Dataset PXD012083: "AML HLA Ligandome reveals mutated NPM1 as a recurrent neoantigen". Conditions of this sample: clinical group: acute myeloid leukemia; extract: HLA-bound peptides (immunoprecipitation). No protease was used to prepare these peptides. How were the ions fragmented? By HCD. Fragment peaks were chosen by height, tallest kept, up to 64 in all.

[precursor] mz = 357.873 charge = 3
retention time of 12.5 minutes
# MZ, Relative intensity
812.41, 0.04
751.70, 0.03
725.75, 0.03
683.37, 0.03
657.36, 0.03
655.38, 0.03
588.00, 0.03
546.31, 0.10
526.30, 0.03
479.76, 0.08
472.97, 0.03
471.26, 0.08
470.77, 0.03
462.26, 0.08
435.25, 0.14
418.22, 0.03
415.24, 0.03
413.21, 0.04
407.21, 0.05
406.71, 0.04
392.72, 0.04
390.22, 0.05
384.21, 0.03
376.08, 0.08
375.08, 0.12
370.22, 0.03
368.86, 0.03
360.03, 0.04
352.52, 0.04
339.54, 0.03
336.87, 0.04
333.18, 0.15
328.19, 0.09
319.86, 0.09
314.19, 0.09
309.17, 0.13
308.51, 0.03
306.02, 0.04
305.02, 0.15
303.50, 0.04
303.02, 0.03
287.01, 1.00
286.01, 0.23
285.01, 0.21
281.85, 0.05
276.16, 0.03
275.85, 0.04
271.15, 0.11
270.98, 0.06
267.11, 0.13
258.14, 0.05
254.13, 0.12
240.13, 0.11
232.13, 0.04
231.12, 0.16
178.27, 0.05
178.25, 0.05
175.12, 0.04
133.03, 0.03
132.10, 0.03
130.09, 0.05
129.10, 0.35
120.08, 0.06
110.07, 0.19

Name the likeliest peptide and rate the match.
NRFKHEKI [firm]

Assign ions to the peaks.
- imm. H, 110.07
- imm. F, 120.08
- y1, 132.10
- b2-NH3, 254.13
- b2, 271.15
- y7+++, 319.86
- b5-H2O++, 333.18
- a3, 390.22
- y6-NH3++, 392.72
- b6++, 406.71
- b3, 418.22
- y4, 526.30
- b4, 546.31
- a5, 655.38
- b5, 683.37
- b6, 812.41